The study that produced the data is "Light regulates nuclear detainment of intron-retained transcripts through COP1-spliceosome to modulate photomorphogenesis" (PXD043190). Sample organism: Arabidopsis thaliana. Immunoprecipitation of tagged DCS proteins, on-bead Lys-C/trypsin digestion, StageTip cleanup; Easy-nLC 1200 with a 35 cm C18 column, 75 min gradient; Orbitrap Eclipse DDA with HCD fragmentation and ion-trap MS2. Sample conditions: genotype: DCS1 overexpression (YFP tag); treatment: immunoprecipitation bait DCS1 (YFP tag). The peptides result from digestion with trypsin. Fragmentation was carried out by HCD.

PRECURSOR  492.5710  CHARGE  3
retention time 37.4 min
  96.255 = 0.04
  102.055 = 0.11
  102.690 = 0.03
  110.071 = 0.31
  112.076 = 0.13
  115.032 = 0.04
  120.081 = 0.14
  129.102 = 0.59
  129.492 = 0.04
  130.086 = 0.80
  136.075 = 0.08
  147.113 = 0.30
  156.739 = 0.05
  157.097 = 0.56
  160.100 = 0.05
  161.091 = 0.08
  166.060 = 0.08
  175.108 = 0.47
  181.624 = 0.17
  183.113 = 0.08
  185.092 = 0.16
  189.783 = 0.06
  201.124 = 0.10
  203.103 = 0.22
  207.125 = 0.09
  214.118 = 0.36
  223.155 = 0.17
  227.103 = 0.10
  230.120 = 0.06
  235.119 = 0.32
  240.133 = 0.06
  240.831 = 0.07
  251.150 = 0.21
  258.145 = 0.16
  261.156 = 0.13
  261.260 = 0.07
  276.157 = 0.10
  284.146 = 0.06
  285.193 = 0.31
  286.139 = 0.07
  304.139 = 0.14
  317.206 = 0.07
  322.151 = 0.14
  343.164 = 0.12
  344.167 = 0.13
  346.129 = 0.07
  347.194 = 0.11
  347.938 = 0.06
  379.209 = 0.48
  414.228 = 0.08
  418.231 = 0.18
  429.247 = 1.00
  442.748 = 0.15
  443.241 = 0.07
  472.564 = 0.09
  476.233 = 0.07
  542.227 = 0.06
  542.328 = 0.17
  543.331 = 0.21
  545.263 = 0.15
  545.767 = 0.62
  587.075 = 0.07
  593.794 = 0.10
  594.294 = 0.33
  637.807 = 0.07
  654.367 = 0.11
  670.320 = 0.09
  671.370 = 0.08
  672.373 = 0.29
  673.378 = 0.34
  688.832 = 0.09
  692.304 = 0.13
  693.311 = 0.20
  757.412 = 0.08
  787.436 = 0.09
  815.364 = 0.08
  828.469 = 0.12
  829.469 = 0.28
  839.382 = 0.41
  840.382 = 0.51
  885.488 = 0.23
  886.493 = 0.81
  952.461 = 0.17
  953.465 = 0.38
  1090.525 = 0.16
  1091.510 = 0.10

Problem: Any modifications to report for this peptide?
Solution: No, none to report.

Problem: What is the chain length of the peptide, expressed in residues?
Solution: 13 amino acid residues.

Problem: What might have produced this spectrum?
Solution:
* TTSPHLFSEEAEK: 99%

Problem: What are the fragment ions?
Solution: y1-NH3 at 130.086 | y1-H2O at 129.102 | a2 at 175.108 | y7 at 839.382 | immonium H at 110.071 | y1 at 147.113 | b2 at 203.103 | y8 at 952.461 | y2-H2O at 258.145 | b2-H2O at 185.092 | y9²⁺ at 545.263 | immonium F at 120.081 | int SPH at 322.151 | int SPH-H2O at 304.139 | y6 at 692.304 | immonium E at 102.055 | y3 at 347.194 | y10²⁺ at 593.794 | y2 at 276.157 | int TSP at 286.139 | y4 at 476.233

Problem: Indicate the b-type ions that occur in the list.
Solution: b2.